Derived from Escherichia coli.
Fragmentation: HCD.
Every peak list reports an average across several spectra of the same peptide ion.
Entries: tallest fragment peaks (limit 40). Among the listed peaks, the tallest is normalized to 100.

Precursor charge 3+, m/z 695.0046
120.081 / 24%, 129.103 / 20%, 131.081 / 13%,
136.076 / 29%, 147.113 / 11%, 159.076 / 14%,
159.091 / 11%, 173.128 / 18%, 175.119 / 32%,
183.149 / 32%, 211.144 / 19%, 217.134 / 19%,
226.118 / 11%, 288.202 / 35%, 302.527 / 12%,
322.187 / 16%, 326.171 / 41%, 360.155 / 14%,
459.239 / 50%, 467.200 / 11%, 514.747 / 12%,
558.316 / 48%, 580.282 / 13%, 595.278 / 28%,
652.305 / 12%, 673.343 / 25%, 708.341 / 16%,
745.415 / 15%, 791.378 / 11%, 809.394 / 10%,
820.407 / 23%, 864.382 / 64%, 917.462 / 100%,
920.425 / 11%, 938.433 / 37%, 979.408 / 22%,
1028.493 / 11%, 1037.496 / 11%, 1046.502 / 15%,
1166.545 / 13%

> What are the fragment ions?
175.119 [y1 +R], 322.187 [y2 +F], 558.316 [y4 +VH], 673.343 [y5 +D], 820.407 [y6 +F], 917.462 [y7 +P], 1046.502 [y8 +E], 159.076 [b2 +SA], 467.200 [b5 +NGH], 580.282 [b6 +L], 708.341 [b7 +Q], 809.394 [b8 +T], 938.433 [b9 +E], 1037.496 [b10 +V], 1166.545 [b11 +E], 1028.493 [y8-H2O], 514.747 [y8-H2O++], 791.378 [b8-H2O], 920.425 [b9-H2O], 131.081 [a2], 326.171 [int(VEP)], 360.155 [int(PFD)], 120.081 [imm(F)]

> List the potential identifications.
SANGHLQTEVEPFDVHFR (almost certain, 99%)

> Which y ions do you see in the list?
y1, y2, y4, y5, y6, y7 and y8.

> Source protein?
7-methyl-GTP pyrophosphatase (yceF, P0A729), residues 111 to 128.

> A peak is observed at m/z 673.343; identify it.
m/z 673.343: y5, the last 5 residues (DVHFR), charge 1+.

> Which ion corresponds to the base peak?
m/z 917.462: y7, the last 7 residues (PFDVHFR), charge 1+.